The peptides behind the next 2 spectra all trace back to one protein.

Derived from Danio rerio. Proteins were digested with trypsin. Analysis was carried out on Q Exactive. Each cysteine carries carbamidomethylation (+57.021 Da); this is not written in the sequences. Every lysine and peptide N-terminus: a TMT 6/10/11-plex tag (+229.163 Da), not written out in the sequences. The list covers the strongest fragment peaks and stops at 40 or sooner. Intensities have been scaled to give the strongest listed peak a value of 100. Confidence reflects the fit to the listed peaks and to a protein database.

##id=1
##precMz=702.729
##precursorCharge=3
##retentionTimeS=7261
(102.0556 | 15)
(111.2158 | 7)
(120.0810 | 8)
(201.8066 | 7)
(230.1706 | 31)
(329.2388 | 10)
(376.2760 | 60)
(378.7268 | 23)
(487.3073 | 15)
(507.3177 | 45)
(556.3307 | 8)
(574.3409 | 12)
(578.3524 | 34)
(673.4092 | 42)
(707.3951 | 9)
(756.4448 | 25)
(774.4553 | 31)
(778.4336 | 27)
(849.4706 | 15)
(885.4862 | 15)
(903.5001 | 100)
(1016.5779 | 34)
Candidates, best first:
1. VASSVTELIQAAEAMK (confidence 99%)
Annotation:
102.06	E immonium
230.17	tag ion
329.24	b1+
376.28	y1+
487.31	b3+
507.32	y2+
556.33	b4-H2O+
574.34	b4+
578.35	y3+
673.41	b5+
707.40	y4+
756.44	b6-H2O+
774.46	b6+
778.43	y5+
849.47	y6+
885.49	b7-H2O+
903.50	b7+
1016.58	b8+

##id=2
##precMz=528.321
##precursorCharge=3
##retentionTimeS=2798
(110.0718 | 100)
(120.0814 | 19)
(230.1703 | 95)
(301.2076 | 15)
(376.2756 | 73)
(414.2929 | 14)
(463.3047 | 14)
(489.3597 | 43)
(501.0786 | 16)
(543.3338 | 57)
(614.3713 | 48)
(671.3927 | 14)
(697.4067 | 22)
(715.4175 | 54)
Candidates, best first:
1. ALEATIEHIK (confidence 99%)
Annotation:
110.07	H immonium
230.17	tag ion
301.21	b1+
376.28	y1+
414.29	b2+
489.36	y2+
543.33	b3+
614.37	b4+
697.41	b5-H2O+
715.42	b5+

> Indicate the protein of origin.
Talin-1 isoform X1 (tln1, A0A8M2B1K5).